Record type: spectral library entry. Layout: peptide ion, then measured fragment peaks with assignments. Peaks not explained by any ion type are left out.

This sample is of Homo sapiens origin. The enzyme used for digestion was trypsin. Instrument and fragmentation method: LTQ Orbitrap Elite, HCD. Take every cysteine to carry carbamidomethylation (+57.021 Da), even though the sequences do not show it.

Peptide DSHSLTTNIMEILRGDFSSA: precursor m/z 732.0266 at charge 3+
120.0806	42	F immonium
159.0764	16	y2-H2O
175.0711	30	a2
177.0869	100	y2
225.0982	15	int(SH)
261.0900	14	int(ME)
264.1192	16	y3
322.1140	23	b3-H2O
340.1249	39	b3
399.1620	7	a4
409.1464	21	b4-H2O
419.6867	13	b8-H2O^2
427.1568	45	b4
428.6922	10	b8^2
485.2351	12	b9^2
512.2435	7	a5
522.2308	36	b5-H2O
540.2402	31	b5
623.2765	17	b6-H2O
641.2885	31	b6
724.3265	23	b7-H2O
739.3377	27	y7
742.3356	13	b7
806.4100	8	b14^2
828.3846	11	a8
838.3679	40	b8-H2O
852.4194	45	y8
856.3782	91	b8
883.4378	9	b16-H2O^2
883.9288	12	b16-NH3^2
892.4376	24	b16^2
965.5048	35	y9
965.9682	12	b17^2
969.4639	72	b9
1000.4873	15	b18-H2O^2
1031.4966	12	y19-NH3^2
1076.5415	12	y10-H2O
1094.5469	66	y10
1100.5035	11	b10
1225.5885	45	y11
1229.5411	17	b11
Confidence in the match: 0.90

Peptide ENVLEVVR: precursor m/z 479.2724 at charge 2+
158.0924	4	y1-NH3
175.1188	30	y1
215.1385	6	int(LE-CO)
216.0973	4	a2
226.0817	30	b2-H2O
227.0641	4	b2-NH3
229.1201	4	int(EV)
243.1342	8	int(LE)
244.0929	39	b2
257.1605	10	y2-NH3
274.1870	12	y2
325.1491	18	b3-H2O
342.2031	5	int(VLE)
343.1579	4	b3
373.2554	36	y3
441.2730	3	int(VLEV)
484.2868	12	y4-H2O
502.2971	95	y4
615.3819	100	y5
714.4473	42	y6
828.4947	6	y7
Confidence in the match: 0.99

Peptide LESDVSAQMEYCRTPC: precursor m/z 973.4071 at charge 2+
179.0477	17	y1
215.1389	44	a2
243.1340	65	b2
276.1019	74	y2
302.1355	23	int(SDV)
330.1645	16	b3
332.1098	17	int(ESD)
377.1476	10	y3
424.1551	10	int(MEY)
427.1771	11	b4-H2O
431.1735	15	int(ESDV)
445.1948	54	b4
516.2637	23	a5
533.2452	30	y4
544.2596	21	b5
693.2747	31	y5
856.3488	51	y6
985.3907	56	y7
1116.4263	75	y8
1227.4730	18	y9-NH3
1244.4812	61	y9
1315.5382	51	y10
1402.5614	100	y11
1703.6733	18	y14
Confidence in the match: 0.99